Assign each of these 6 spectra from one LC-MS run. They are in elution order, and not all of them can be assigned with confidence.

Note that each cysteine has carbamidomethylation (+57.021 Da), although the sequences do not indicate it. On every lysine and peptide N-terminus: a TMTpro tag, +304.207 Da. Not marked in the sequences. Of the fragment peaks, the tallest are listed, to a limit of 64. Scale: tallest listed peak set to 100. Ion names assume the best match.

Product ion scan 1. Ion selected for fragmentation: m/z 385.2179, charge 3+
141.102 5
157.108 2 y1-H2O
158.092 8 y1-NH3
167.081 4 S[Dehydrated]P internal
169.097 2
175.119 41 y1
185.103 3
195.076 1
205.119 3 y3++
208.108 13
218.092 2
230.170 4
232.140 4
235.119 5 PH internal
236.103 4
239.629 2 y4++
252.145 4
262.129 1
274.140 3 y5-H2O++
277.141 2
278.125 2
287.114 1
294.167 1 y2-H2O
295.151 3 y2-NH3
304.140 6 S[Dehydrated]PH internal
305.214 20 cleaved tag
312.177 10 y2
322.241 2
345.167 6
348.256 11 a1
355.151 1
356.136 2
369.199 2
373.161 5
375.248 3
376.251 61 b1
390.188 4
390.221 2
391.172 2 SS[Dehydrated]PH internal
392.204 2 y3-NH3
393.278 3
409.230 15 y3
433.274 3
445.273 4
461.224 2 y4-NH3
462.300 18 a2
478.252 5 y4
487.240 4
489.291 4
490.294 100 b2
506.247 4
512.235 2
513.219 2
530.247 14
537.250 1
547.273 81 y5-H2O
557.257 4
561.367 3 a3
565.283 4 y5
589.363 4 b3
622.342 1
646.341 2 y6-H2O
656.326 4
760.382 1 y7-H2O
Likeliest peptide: ANVSS[Dehydrated]PHR, probability 90%
Mods: dehydration on S5
Precursor error: -0.5 ppm
Bond coverage: 7 of 7
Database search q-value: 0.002
Stretches of unproven order: none

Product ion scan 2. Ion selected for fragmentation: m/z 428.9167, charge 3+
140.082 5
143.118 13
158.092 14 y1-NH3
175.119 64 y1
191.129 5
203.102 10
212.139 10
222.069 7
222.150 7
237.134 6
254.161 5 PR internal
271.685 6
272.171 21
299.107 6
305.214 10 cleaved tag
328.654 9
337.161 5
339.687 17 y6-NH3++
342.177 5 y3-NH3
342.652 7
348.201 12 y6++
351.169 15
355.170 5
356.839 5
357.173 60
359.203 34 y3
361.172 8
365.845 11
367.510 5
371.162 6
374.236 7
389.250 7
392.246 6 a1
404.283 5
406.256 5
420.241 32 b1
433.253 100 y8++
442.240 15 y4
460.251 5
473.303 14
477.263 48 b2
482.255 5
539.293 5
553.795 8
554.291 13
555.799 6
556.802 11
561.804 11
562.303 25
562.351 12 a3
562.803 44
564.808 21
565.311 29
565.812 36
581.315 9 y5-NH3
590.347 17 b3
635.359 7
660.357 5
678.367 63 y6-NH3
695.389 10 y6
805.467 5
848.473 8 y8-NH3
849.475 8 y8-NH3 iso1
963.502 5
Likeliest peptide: DGLPRT[Dehydrated]PSR, probability 85%; or none of these, probability 15%
Mods: dehydration on T6
Precursor error: +0.9 ppm
Bond coverage: 6 of 8
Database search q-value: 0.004
Stretches of unproven order: P4-R5, P7-S8

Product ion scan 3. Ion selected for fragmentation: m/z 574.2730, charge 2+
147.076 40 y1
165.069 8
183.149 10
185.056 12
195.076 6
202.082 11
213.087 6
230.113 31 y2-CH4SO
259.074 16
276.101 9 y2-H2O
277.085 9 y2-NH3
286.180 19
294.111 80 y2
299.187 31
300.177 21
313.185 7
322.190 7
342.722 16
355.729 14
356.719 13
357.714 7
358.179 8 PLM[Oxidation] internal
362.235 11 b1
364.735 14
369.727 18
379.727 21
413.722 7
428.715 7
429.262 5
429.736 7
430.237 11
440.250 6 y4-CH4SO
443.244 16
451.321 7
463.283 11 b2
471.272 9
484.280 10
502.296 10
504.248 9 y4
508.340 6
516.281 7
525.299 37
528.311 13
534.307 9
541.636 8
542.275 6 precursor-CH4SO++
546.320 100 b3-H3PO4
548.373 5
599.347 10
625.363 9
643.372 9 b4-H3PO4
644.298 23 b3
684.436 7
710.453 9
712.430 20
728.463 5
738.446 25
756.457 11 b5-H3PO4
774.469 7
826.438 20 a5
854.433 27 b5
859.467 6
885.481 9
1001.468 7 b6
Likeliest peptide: GTT[Phospho]PLM[Oxidation]Q, probability 98%
Mods: phosphorylation on T3 and oxidation on M6
Precursor error: -0.2 ppm
Bond coverage: 5 of 6
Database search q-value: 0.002
Stretches of unproven order: P4-L5

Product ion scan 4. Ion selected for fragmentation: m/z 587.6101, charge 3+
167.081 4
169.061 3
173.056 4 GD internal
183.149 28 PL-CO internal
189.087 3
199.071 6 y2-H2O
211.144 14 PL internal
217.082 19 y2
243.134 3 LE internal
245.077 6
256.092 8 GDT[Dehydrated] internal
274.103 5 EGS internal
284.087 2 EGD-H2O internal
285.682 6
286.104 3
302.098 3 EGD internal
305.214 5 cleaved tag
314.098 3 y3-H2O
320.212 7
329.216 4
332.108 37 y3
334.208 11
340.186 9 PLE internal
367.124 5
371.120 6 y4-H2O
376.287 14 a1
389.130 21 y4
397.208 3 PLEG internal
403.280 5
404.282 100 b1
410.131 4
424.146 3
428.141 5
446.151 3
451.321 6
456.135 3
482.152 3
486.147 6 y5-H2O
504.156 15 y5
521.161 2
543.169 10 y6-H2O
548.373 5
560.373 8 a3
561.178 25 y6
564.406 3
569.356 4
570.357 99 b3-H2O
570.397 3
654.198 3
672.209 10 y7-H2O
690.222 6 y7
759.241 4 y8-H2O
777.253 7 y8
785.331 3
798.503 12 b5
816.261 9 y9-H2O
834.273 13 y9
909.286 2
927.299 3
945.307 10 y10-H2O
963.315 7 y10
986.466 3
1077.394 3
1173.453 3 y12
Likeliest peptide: VPSPLEGSEGDGDT[Dehydrated]D, probability 75%; or VPSPLEGSEGDGDTD[Dehydrated], probability 15%

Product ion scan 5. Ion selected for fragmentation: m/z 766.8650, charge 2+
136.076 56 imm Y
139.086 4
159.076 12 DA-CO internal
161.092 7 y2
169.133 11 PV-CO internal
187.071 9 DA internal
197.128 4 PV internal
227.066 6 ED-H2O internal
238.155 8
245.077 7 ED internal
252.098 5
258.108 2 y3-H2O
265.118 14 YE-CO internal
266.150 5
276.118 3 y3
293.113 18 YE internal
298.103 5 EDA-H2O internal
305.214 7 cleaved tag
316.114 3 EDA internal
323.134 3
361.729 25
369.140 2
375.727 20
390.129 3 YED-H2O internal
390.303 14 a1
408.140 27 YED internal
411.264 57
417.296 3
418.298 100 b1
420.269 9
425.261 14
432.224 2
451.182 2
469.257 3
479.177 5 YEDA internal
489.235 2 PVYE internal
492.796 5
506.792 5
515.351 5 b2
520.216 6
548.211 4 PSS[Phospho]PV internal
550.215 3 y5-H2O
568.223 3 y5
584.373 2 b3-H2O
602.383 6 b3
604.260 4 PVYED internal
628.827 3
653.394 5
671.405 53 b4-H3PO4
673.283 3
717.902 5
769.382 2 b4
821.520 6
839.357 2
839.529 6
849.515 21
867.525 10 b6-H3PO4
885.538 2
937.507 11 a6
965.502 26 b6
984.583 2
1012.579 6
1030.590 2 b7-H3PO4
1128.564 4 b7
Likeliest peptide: LPSS[Phospho]PVYEDAA, probability 98%
Mods: phosphorylation on S4
Precursor error: +1.5 ppm
Bond coverage: 8 of 10
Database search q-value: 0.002
Stretches of unproven order: P5-V6

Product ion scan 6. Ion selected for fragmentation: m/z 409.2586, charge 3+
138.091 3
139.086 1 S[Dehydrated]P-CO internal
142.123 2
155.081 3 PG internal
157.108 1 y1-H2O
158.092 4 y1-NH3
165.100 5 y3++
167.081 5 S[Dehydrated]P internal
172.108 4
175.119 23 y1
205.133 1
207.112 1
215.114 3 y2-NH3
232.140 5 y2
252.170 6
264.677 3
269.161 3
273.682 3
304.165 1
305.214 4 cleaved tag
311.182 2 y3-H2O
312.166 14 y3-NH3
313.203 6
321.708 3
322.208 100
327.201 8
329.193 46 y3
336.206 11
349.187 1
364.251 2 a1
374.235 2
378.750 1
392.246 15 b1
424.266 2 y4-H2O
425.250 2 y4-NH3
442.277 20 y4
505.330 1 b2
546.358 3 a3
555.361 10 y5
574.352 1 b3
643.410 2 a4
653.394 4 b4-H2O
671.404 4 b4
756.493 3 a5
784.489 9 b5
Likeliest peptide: SLS[Dehydrated]PILPGR, probability 90%
Mods: dehydration on S3
Precursor error: +2.0 ppm
Bond coverage: 8 of 8
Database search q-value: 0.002
Stretches of unproven order: none

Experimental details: The sample material stems from Homo sapiens. Sample conditions: run type: fraction series; extract: Fe-NTA phosphopeptide enrichment; fraction: 21. The peptides result from digestion with trypsin. Instrument = Orbitrap Ascend; fragmentation = HCD.